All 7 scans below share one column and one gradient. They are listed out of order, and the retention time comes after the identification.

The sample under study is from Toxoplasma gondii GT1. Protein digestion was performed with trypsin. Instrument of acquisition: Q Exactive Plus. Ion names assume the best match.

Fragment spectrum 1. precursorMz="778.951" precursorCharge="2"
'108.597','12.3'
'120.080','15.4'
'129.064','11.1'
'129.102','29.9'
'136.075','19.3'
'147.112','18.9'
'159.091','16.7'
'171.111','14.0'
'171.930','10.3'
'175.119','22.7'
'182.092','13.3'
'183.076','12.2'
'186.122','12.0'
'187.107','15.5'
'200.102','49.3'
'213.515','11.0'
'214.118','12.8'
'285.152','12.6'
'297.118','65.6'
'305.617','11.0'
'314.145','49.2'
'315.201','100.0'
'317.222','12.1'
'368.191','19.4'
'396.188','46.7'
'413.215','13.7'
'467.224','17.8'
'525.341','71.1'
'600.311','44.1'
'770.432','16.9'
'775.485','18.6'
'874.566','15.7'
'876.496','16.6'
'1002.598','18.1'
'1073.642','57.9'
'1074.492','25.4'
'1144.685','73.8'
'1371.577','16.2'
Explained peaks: 147.11 -> y1 +K; 315.20 -> y3 +PA; 525.34 -> y5 +PL; 775.49 -> y7 +LH; 874.57 -> y8 +V; 1002.60 -> y9 +Q; 1073.64 -> y10 +A; 1144.69 -> y11 +A; 200.10 -> b2 +QA; 314.15 -> b3 +N; 413.22 -> b4 +V; 129.10 -> y1-H2O; 182.09 -> b2-H2O; 183.08 -> b2-NH3; 297.12 -> b3-NH3; 396.19 -> b4-NH3; 467.22 -> b5-NH3; 770.43 -> prec-NH3++; 171.11 -> internal-VA; 186.12 -> internal-NV-CO; 214.12 -> internal-NV
Putative IDs:
  QANVAAQVLHPLPAK: confident
Recorded at 34.9 min

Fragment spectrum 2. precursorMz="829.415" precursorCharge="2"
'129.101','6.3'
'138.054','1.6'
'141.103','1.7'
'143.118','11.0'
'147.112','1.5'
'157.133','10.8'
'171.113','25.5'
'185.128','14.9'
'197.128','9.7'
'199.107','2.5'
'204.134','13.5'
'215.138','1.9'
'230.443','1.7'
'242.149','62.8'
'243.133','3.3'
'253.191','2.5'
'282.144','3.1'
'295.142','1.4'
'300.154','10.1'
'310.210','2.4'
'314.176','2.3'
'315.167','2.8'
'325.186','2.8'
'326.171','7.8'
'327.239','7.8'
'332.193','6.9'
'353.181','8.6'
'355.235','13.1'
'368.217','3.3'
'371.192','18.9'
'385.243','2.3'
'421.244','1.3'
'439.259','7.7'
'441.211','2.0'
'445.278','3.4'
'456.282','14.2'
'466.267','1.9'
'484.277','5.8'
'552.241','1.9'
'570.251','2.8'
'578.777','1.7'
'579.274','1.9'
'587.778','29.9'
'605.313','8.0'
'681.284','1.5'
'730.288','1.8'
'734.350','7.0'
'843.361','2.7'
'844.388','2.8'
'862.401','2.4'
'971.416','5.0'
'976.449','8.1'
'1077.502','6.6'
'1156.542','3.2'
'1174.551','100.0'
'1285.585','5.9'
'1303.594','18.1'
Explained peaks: 147.11 -> y1 +K; 204.13 -> y2 +G; 332.19 -> y3 +Q; 445.28 -> y4 +I; 605.31 -> y5 +C(cam); 734.35 -> y6 +E; 862.40 -> y7 +Q; 976.45 -> y8 +N; 1077.50 -> y9 +T; 1174.55 -> y10 +P; 587.78 -> y10++; 1303.59 -> y11 +E; 171.11 -> b2 +GL; 242.15 -> b3 +A; 355.24 -> b4 +L; 484.28 -> b5 +E; 129.10 -> y1-H2O; 315.17 -> y3-NH3; 844.39 -> y7-H2O; 1156.54 -> y10-H2O; 578.78 -> y10-H2O++; 579.27 -> y10-NH3++; 1285.59 -> y11-H2O; 466.27 -> b5-H2O; 143.12 -> a2; 327.24 -> a4; 456.28 -> a5; 157.13 -> internal-LA-CO; 185.13 -> internal-LA; 199.11 -> internal-PT; 215.14 -> internal-LE-CO; 243.13 -> internal-LE; 441.21 -> internal-PTNQ; 570.25 -> internal-PTNQE
Putative IDs:
  GLALEPTNQEC(cam)IQGK: confident
Recorded at 33.7 min

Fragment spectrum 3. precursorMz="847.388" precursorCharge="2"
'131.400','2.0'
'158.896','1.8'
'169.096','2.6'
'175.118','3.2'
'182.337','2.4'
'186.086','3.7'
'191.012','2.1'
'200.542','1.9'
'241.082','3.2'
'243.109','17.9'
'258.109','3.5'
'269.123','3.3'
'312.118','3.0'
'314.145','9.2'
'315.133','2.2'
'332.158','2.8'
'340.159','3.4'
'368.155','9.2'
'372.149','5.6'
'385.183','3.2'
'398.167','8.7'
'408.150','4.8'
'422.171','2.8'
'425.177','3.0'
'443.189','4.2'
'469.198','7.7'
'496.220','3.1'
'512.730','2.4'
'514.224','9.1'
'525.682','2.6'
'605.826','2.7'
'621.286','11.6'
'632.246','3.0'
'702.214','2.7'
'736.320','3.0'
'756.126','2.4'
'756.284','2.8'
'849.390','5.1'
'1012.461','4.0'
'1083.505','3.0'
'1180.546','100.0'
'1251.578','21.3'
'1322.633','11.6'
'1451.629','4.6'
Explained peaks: 175.12 -> y1 +R; 621.29 -> y5; 736.32 -> y6 +D; 849.39 -> y7 +L; 1012.46 -> y8 +Y; 1083.51 -> y9 +A; 1180.55 -> y10 +P; 1251.58 -> y11 +A; 1322.63 -> y12 +A; 243.11 -> b3 +GGQ; 372.15 -> b4 +E; 443.19 -> b5 +A; 514.22 -> b6 +A; 425.18 -> b5-H2O; 496.22 -> b6-H2O; 169.10 -> internal-AP; 186.09 -> internal-GQ; 258.11 -> internal-QE; 315.13 -> internal-GQE; 332.16 -> internal-PAY
Putative IDs:
  GGQEAAPAYLDEETSR: confident
Recorded at 32.0 min

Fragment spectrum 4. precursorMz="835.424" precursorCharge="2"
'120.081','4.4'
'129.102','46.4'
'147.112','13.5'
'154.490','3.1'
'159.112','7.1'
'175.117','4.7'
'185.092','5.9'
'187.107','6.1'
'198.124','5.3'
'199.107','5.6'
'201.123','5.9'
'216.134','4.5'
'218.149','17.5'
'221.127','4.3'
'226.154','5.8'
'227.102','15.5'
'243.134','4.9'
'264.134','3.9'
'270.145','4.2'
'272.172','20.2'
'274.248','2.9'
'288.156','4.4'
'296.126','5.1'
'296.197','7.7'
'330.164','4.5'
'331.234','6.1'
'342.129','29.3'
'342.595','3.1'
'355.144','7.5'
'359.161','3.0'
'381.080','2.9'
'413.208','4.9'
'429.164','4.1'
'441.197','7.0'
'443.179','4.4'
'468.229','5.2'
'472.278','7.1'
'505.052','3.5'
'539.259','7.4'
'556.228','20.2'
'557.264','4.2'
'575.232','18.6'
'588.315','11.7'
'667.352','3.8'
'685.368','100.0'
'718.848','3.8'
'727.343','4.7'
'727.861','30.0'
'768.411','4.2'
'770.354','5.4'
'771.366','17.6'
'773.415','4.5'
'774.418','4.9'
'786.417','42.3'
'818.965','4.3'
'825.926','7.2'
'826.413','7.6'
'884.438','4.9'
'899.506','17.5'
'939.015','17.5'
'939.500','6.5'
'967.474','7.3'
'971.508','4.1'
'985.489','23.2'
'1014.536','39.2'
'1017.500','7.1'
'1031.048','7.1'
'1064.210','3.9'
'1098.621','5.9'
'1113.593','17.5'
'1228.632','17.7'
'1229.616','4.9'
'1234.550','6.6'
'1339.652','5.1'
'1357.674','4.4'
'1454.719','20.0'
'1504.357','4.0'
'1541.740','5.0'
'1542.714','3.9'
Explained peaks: 147.11 -> y1 +K; 218.15 -> y2 +A; 331.23 -> y3 +L; 588.32 -> y5 +PC(cam); 685.37 -> y6 +P; 786.42 -> y7 +T; 899.51 -> y8 +I; 1014.54 -> y9 +D; 1113.59 -> y10 +V; 1228.63 -> y11 +D; 1357.67 -> y12 +E; 1454.72 -> y13 +P; 727.86 -> y13++; 1541.74 -> y14 +S; 216.13 -> b2 +KS; 557.26 -> b5 +PED; 771.37 -> b7 +VD; 884.44 -> b8 +I; 985.49 -> b9 +T; 129.10 -> y1-H2O; 201.12 -> y2-NH3; 768.41 -> y7-H2O; 1339.65 -> y12-H2O; 718.85 -> y13-H2O++; 198.12 -> b2-H2O; 199.11 -> b2-NH3; 967.47 -> b9-H2O; 826.41 -> prec-H2O++; 185.09 -> internal-SP; 227.10 -> internal-PE; 330.16 -> internal-DIT; 342.13 -> internal-PED; 355.14 -> internal-PPC(cam); 429.16 -> internal-SPED; 441.20 -> internal-PEDV; 468.23 -> internal-PPC(cam)L; 556.23 -> internal-PEDVD
Putative IDs:
  KSPEDVDITPPC(cam)LAK: confident
Recorded at 35.8 min

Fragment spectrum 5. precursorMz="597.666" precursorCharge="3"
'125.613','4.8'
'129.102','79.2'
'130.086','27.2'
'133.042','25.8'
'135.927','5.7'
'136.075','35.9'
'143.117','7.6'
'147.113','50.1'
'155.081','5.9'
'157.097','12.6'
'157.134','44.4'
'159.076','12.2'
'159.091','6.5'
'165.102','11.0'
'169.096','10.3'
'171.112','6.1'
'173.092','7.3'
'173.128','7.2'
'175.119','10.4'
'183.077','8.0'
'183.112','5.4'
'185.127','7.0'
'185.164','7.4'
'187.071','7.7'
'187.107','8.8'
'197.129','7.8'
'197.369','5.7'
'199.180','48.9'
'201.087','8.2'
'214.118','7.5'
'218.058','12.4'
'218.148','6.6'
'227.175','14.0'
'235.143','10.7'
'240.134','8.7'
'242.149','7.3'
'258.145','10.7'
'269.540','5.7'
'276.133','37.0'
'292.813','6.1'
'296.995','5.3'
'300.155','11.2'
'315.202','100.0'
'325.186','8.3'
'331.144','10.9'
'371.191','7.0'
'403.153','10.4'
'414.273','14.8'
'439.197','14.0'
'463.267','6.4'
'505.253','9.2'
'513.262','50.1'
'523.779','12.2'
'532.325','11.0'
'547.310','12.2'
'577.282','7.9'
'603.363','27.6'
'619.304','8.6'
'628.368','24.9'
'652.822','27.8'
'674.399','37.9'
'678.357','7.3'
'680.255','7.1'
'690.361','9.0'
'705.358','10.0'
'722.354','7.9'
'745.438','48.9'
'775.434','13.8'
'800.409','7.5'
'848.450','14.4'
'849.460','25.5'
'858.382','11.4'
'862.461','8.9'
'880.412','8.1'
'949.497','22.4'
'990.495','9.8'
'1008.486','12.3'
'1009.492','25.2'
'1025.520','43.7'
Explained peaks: 147.11 -> y1 +K; 218.15 -> y2 +A; 315.20 -> y3 +P; 414.27 -> y4 +V; 628.37 -> y6 +DV; 775.43 -> y7 +F; 862.46 -> y8 +S; 949.50 -> y9 +S; 523.78 -> y10++ +P; 169.10 -> b2 +AP; 532.33 -> b5 +IHL; 603.36 -> b6 +A; 674.40 -> b7 +A; 745.44 -> b8 +A; 129.10 -> y1-H2O; 130.09 -> y1-NH3; 678.36 -> y14-NH3++; 214.12 -> internal-AAA; 240.13 -> internal-AAP
Putative IDs:
  APIHLAAAPSSFDVVPAK: confident
Recorded at 41.8 min

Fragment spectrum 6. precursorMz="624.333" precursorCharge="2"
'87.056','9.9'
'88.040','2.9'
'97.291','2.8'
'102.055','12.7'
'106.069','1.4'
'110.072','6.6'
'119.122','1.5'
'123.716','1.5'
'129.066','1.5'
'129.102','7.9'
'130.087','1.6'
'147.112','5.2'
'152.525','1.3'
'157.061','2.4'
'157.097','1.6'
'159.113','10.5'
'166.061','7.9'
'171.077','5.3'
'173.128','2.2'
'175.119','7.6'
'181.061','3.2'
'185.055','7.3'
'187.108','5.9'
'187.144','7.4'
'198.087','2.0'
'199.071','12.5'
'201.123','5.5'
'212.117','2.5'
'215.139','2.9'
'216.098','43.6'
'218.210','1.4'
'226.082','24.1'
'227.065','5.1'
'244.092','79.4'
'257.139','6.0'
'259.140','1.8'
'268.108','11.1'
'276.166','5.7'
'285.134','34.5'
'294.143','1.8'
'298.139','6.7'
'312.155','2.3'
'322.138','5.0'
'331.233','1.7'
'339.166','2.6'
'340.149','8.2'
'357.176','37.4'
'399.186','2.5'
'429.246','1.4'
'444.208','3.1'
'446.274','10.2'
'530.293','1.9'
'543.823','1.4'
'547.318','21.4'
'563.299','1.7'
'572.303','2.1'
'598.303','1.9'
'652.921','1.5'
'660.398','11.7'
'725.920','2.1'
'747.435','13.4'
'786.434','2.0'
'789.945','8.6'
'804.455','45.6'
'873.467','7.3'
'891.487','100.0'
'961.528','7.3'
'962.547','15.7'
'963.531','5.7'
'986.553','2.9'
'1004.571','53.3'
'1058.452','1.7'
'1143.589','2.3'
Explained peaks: 175.12 -> y1 +R; 276.17 -> y2 +T; 446.27 -> y4 +GL; 547.32 -> y5 +T; 660.40 -> y6 +L; 747.44 -> y7 +S; 804.46 -> y8 +G; 891.49 -> y9 +S; 1004.57 -> y10 +L; 244.09 -> b2 +NE; 357.18 -> b3 +L; 444.21 -> b4 +S; 259.14 -> y2-NH3; 429.25 -> y4-NH3; 530.29 -> y5-NH3; 986.55 -> y10-H2O; 226.08 -> b2-H2O; 227.07 -> b2-NH3; 339.17 -> b3-H2O; 340.15 -> b3-NH3; 87.06 -> a1; 216.10 -> a2; 173.13 -> internal-LS-CO; 187.14 -> internal-LT-CO; 201.12 -> internal-LS; 215.14 -> internal-LT; 102.06 -> Imm-E
Putative IDs:
  NELSGSLTGLTR: confident
Recorded at 37.4 min

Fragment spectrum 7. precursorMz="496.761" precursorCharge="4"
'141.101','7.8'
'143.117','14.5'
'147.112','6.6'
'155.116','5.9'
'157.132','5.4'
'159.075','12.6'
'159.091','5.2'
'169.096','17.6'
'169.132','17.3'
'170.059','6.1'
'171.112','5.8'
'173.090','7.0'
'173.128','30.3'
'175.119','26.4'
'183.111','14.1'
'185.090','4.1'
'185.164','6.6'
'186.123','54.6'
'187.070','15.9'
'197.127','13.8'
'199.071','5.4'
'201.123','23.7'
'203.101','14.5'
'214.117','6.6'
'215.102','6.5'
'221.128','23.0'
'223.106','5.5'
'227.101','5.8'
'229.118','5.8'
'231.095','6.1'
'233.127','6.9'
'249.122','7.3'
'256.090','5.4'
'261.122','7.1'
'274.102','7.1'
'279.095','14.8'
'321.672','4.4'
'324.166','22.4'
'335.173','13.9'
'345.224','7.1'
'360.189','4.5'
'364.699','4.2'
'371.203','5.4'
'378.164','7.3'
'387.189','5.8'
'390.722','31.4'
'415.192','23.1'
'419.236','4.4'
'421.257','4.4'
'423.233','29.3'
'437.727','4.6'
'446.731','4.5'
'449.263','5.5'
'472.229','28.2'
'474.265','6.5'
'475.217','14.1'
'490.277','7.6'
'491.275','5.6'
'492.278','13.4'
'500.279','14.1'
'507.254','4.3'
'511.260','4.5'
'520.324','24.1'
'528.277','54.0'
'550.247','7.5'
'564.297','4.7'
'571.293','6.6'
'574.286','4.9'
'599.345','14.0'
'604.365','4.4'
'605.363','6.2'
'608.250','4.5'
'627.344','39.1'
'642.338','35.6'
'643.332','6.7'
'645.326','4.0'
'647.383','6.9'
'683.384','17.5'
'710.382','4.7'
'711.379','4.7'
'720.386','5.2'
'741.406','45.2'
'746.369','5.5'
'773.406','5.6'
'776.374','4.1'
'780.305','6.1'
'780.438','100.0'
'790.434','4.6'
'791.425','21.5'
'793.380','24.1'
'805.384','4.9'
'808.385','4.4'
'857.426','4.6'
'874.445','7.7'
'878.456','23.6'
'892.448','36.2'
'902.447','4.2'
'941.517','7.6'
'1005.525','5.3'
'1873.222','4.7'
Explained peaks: 147.11 -> y1 +K; 335.17 -> y3 +GM; 472.23 -> y4 +H; 571.29 -> y5 +V; 642.34 -> y6 +A; 321.67 -> y6++; 741.41 -> y7 +V; 371.20 -> y7++; 941.52 -> y9 +SI; 564.30 -> y11++ +GE; 415.19 -> b3 +ERE; 528.28 -> b4 +L; 627.34 -> b5 +V; 364.70 -> b6++ +T; 857.43 -> b7 +E; 261.12 -> y2-NH3; 419.24 -> y8-NH3++; 710.38 -> b6-H2O; 500.28 -> a4; 599.35 -> a5; 256.09 -> internal-GES-H2O; 274.10 -> internal-GES
Putative IDs:
  ERELVTEGESIVAVHGMK: confident
Recorded at 39.8 min